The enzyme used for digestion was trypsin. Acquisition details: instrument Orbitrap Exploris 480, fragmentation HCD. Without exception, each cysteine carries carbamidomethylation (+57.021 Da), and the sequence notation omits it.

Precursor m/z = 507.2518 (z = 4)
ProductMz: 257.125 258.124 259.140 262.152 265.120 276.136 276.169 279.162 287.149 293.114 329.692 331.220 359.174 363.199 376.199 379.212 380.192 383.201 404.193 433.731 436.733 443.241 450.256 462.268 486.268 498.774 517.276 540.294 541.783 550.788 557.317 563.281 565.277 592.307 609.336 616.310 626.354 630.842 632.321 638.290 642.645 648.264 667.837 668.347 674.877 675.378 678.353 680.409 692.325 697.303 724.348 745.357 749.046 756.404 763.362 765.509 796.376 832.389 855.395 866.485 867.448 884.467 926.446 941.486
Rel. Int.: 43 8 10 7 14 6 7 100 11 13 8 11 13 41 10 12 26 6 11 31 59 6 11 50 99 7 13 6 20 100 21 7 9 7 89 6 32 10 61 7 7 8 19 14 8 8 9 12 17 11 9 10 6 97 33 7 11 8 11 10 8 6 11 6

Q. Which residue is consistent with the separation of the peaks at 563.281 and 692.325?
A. Here the gap is 129.044, a match for glutamate (E) with its residue mass of 129.043.

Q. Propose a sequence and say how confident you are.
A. FKEASEAYEVLSDPERR
Probability correct: 99%
Also possible: none

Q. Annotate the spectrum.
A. 265.120 int. YE-CO; 276.169 b2; 279.162 y4++; 293.114 int. YE; 331.220 y2; 380.192 y6++; 383.201 int. PER; 436.733 y7++; 443.241 y3-NH3; 486.268 y8++; 540.294 y4-NH3; 541.783 y9-H2O++; 550.788 y9++; 557.317 y4; 563.281 b5; 632.321 y10++; 667.837 y11++; 692.325 b6; 745.357 b7-H2O; 763.362 b7; 926.446 b16++
Probably co-isolated: AGQFFVTSR [z=2] - 257.125 b3; 262.152 y2; 363.199 y3; 404.193 b4; 462.268 y4; 609.336 y5; 756.404 y6; 884.467 y7; 941.486 y8